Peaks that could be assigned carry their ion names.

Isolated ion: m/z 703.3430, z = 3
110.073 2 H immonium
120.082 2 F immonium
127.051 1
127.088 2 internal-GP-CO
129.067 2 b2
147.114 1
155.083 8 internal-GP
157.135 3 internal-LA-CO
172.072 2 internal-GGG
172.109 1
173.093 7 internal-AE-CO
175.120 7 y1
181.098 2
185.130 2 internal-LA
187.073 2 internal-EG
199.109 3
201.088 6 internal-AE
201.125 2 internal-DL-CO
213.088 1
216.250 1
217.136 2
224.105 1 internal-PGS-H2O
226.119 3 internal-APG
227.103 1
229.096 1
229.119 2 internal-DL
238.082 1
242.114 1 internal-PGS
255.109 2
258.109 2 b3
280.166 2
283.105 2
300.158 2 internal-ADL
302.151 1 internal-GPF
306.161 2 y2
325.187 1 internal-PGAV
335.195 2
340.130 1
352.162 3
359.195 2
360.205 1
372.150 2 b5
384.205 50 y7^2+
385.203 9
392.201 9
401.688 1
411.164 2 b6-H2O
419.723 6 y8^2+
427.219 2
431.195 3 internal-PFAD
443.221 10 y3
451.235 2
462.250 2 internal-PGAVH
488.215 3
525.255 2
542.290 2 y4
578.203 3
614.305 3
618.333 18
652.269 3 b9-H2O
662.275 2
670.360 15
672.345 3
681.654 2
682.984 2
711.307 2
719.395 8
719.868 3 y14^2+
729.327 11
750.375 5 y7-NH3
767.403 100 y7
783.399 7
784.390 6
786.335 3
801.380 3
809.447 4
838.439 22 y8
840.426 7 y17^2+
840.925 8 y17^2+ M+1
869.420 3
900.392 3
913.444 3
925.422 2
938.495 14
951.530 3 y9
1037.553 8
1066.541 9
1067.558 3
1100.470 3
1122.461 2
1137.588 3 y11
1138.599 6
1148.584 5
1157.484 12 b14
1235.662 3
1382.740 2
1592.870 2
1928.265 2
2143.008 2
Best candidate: GAEGGGPGSGPFADLAPGAVHMR [0.99]
Mods: none
Calculated monoisotopic mass: 2106.9905 Da
Share of listed intensity explained: 58%
Bond coverage: 13 of 22
Species: Homo sapiens
Precursor neutral mass: 2107.007 Da
Residues the ladder does not order: G1-A2, P7-S9, G10-F12, A13-D14, P17-A19

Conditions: The biological material was derived from Homo sapiens. Fragmentation by HCD.